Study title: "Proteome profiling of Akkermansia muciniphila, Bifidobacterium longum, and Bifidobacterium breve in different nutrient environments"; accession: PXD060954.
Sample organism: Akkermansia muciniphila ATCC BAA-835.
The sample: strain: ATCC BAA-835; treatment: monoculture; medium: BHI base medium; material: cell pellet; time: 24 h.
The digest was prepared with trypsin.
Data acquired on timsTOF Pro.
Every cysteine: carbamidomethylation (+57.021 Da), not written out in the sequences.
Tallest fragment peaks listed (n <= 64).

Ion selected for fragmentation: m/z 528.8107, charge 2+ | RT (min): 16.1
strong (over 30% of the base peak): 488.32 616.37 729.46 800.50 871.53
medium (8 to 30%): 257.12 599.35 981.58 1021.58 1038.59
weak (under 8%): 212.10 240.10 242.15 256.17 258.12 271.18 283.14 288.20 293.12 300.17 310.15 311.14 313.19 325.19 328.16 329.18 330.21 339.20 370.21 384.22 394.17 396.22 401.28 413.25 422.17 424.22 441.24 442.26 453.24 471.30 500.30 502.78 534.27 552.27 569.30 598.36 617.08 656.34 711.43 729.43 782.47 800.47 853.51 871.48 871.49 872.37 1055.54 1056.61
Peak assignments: 288.20 is y2, 401.28 is y3, 488.32 is y4, 616.37 is y5, 729.46 is y6, 800.50 is y7, 871.53 is y8, 500.30 is y9²⁺, 257.12 is b3, 328.16 is b4, 441.24 is b5, 569.30 is b6, 656.34 is b7, 271.18 is y2-NH3, 471.30 is y4-NH3, 598.36 is y5-H2O, 599.35 is y5-NH3, 981.58 is y9-H2O, 240.10 is b3-NH3, 310.15 is b4-H2O, 311.14 is b4-NH3, 424.22 is b5-NH3, 552.27 is b6-NH3, 300.17 is a4, 413.25 is a5, 1056.61 is p, 242.15 is int(LQ), 256.17 is int(AAL), 313.19 is int(ALQ), 329.18 is int(LQS), 384.22 is int(QAAL), 442.26 is int(LQSI)
What it could be: {"GQAALQSIIR": "99%"}
Formula: C45H81N15O14 | Theoretical neutral mass: 1055.6087 Da | Precursor error: -1.8 ppm | Matched intensity: 86% | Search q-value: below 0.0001 | Source protein: Glutaminase (glsA, B2UL96) | Residues: 295-304 | Precursor neutral mass: 1055.607 Da